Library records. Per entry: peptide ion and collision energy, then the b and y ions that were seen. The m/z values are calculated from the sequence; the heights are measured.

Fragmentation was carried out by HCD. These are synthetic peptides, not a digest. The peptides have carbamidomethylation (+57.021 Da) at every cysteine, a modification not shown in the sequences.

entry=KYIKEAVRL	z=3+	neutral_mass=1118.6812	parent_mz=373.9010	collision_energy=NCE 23
# m/z;intensidade;atribuição
132.102;27;y1
229.658;27;y4(2+)
267.176;13;b4(2+)
288.203;146;y2
292.166;27;b2
294.179;27;y5(2+)
331.697;80;b5(2+)
358.227;266;y6(2+)
367.216;27;b6(2+)
387.271;200;y3
405.250;146;b3
414.769;213;y7(2+)
458.309;533;y4
496.300;999;y8(2+)
533.345;67;b4
587.351;373;y5
715.446;160;y6

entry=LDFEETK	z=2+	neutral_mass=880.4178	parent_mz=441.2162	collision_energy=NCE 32
# m/z;intensidade;atribuição
147.113;320;y1
229.118;400;b2
248.160;679;y2
327.161;20;y5(2+)
376.187;20;b3
377.203;250;y3
505.229;10;b4
506.246;270;y4
653.314;999;y5
768.341;999;y6

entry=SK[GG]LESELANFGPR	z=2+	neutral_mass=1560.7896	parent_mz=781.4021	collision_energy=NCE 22
# m/z;intensidade;atribuição
272.172;80;y2
329.193;310;y3
330.177;500;b2
331.174;40;y6(2+)
443.261;519;b3
476.262;150;y4
572.304;330;b4
590.305;280;y5
659.336;150;b5
661.342;370;y6
737.886;70;y12(2+)
774.426;350;y7
788.378;180;b6
901.463;260;b7
903.468;210;y8
972.500;240;b8
990.500;679;y9
1086.543;100;b9
1119.543;769;y10
1232.627;999;y11
1233.611;579;b10

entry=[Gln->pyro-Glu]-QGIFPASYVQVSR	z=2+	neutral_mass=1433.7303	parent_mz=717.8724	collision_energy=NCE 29
# m/z;intensidade;atribuição
175.119;50;y1
262.151;110;y2
282.145;60;b3
361.219;70;y3
429.213;220;b4
489.278;150;y4
503.769;859;y9(2+)
526.266;80;b5
577.304;170;y10(2+)
588.346;160;y5
597.303;80;b6
684.335;10;b7
751.410;180;y6
838.442;450;y7
909.479;220;y8
946.467;10;b9
1006.532;999;y9
1153.600;10;y10

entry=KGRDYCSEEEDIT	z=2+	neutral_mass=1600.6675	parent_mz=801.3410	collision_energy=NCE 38
# m/z;intensidade;atribuição
120.066;160;y1
233.150;160;y2
342.225;140;b3
390.677;140;b6(2+)
434.193;260;b7(2+)
457.252;410;b4
498.714;709;b8(2+)
563.235;589;b9(2+)
620.315;230;b5
627.756;370;b10(2+)
685.270;999;b11(2+)
780.346;110;b6
867.378;130;b7
996.420;619;b8
1125.463;310;b9
1254.505;100;b10
1369.532;460;b11

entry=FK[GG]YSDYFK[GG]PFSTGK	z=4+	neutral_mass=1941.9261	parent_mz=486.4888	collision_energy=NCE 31
# m/z;intensidade;atribuição
147.113;120;y1
204.134;220;y2
277.142;30;b3(2+)
305.182;210;y3
318.671;210;y6(2+)
390.214;220;b2
392.214;490;y4
439.740;160;y7(2+)
513.274;210;y8(2+)
539.282;220;y5
553.277;170;b3
594.806;60;y9(2+)
636.335;999;y6
640.309;50;b4
654.306;30;b8(2+)
755.336;280;b5
878.473;90;y7
918.399;230;b6
1065.468;80;b7

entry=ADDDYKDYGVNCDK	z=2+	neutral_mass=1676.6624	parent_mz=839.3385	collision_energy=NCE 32
# m/z;intensidade;atribuição
147.113;211;y1
187.071;322;b2
262.140;255;y2
302.098;222;b3
417.125;644;b4
422.170;477;y3
536.213;677;y4
549.748;266;y9(2+)
580.189;189;b5
631.280;289;y10(2+)
635.282;155;y5
688.793;155;y11(2+)
692.303;577;y6
708.284;67;b6
746.306;289;y12(2+)
803.820;133;y13(2+)
823.310;289;b7
855.367;655;y7
970.393;999;y8
986.374;122;b8
1043.395;89;b9
1098.488;511;y9
1142.464;89;b10
1256.507;44;b11
1261.552;155;y10
1376.579;33;y11
1491.606;22;y12
1531.564;55;b13

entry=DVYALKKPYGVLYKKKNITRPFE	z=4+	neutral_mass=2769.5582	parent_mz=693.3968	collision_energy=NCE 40
# m/z;intensidade;atribuição
148.060;380;y1
215.103;500;b2
295.129;130;y2
378.166;320;b3
392.182;320;y3
449.203;120;b4
548.283;180;y4
566.827;170;y9(2+)
630.875;180;y10(2+)
649.330;370;y5
712.406;90;y11(2+)
762.414;350;y6
768.948;110;y12(2+)
846.993;120;y14(2+)
876.457;999;y7
928.525;130;y15(2+)
977.051;320;y16(2+)
1004.552;789;y8
1041.099;70;y17(2+)
1132.647;559;y9
1260.742;310;y10
1423.806;180;y11
1536.890;70;y12

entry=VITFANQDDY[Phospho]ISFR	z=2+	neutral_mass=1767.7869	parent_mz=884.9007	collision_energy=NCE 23
# m/z;intensidade;atribuição
175.119;70;y1
213.160;180;b2
314.207;190;b3
322.187;60;y2
409.219;290;y3
461.276;60;b4
522.303;100;y4
532.313;120;b5
619.248;90;y9(2+)
646.356;70;b6
654.766;110;y10(2+)
728.301;400;y11(2+)
765.333;100;y5
774.414;70;b7
778.825;999;y12(2+)
835.367;90;y13(2+)
880.360;120;y6
995.387;400;y7
1123.446;120;y8
1237.489;619;y9
1247.498;20;b10
1308.526;410;y10
1360.582;30;b11
1455.594;160;y11
1556.642;140;y12

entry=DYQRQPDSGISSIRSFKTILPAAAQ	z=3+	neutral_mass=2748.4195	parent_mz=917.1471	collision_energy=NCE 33
# m/z;intensidade;atribuição
147.076;999;y1
218.114;440;y2
279.098;30;b2
289.151;160;y3
360.188;50;y4
407.156;30;b3
457.241;929;y5
524.228;60;b9(2+)
563.257;160;b4
570.325;130;y6
580.770;50;b10(2+)
624.286;40;b11(2+)
691.316;120;b5
802.395;120;b14(2+)
903.396;450;b7
919.445;140;b16(2+)
983.492;180;b17(2+)
1034.016;110;b18(2+)
1047.449;110;b9
1090.558;360;b19(2+)
1147.100;739;b20(2+)
1195.627;50;b21(2+)
1231.145;120;b22(2+)
1266.664;80;b23(2+)
1302.182;80;b24(2+)

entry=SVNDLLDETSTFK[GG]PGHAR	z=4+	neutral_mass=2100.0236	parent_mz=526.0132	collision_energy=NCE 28
# m/z;intensidade;atribuição
175.119;70;y1
187.108;340;b2
269.148;80;y5(2+)
301.151;30;b3
372.197;30;y9(3+)
390.217;180;y6(2+)
405.879;40;y10(3+)
416.178;160;b4
440.236;50;y4
463.751;210;y7(2+)
514.275;270;y8(2+)
529.262;180;b5
537.289;999;y5
557.791;519;y9(2+)
608.315;390;y10(2+)
642.346;60;b6
672.836;210;y11(2+)
730.350;559;y12(2+)
757.373;60;b7
779.427;140;y6
786.892;330;y13(2+)
843.434;150;y14(2+)
886.415;40;b8
926.495;120;y7
1027.543;40;y8

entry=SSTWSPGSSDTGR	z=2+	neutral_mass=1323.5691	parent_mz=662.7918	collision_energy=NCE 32
# m/z;intensidade;atribuição
175.071;10;b2
175.119;20;y1
276.119;20;b3
333.188;110;y3
388.680;130;y8(2+)
432.196;30;y9(2+)
448.215;10;y4
535.247;40;y5
549.230;30;b5
622.279;40;y6
679.301;110;y7
776.353;999;y8
863.385;500;y9
1049.465;140;y10
1150.512;20;y11